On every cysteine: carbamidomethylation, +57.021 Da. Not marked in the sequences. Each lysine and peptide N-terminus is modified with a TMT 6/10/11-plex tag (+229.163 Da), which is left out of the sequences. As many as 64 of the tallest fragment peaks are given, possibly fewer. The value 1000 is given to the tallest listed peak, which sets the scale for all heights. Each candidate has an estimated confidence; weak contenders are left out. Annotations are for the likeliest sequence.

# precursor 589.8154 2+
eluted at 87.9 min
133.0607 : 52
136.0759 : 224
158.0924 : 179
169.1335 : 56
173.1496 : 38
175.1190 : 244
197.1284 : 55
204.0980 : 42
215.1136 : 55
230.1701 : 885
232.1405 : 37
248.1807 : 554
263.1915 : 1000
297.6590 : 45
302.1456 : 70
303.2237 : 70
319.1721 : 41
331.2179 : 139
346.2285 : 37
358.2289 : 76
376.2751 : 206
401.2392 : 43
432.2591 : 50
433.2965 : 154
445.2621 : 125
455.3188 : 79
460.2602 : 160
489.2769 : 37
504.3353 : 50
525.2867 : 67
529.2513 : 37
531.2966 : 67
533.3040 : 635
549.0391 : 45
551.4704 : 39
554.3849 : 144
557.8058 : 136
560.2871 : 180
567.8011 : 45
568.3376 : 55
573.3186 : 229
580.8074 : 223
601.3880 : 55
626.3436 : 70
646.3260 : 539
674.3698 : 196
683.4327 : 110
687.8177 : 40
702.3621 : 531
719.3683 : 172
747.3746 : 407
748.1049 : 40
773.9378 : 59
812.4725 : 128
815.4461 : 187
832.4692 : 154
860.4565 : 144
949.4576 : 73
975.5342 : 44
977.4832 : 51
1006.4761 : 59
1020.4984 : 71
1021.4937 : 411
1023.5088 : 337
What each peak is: 175.12 -> y1 +R; 232.14 -> y2 +G; 319.17 -> y3 +S; 432.26 -> y4 +I; 533.30 -> y5 +T; 719.37 -> y7 +AD; 331.22 -> b1 +T; 460.26 -> b2 +E; 531.30 -> b3 +A; 646.33 -> b4 +D; 747.37 -> b5 +T; 860.46 -> b6 +I; 158.09 -> y1-NH3; 215.11 -> y2-NH3; 302.15 -> y3-NH3; 303.22 -> a1; 580.81 -> precursor-H2O^2+; 230.17 -> intact tag
Suggested sequence: TEADTISGR (0.99)
Modified residues: only the fixed ones
Cleavages seen: 8 of 8
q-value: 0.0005
Protein match: Olfactomedin-like protein 3 (OLFML3, Q9NRN5)
Taxon: Homo sapiens
Precursor neutral mass: 1177.616 Da

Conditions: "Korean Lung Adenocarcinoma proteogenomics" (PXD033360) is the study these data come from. Organism of origin: Homo sapiens. The sample: material: lung tissue; clinical group: never-smoker lung adenocarcinoma without EGFR or ALK alteration; extract: tryptic peptides, high-pH reversed-phase fraction, global proteome; fraction: 8. Protein digestion was performed with trypsin. Recorded with HCD fragmentation (instrument: Q Exactive).